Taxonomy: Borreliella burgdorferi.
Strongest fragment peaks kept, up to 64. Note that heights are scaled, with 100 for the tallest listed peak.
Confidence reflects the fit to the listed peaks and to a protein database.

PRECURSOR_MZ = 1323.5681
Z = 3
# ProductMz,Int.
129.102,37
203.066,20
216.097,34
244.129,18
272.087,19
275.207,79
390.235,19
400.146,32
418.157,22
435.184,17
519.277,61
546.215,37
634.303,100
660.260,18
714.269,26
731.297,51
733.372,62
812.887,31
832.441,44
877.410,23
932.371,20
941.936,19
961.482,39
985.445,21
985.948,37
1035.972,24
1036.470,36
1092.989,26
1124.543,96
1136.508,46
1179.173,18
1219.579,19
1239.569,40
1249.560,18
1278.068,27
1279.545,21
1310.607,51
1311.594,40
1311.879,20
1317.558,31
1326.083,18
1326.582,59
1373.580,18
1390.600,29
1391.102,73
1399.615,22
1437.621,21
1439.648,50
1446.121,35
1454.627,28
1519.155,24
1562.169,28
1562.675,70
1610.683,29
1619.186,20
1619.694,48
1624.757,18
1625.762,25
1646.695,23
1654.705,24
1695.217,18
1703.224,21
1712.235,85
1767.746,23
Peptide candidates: none found
Precursor neutral mass: 3967.682 Da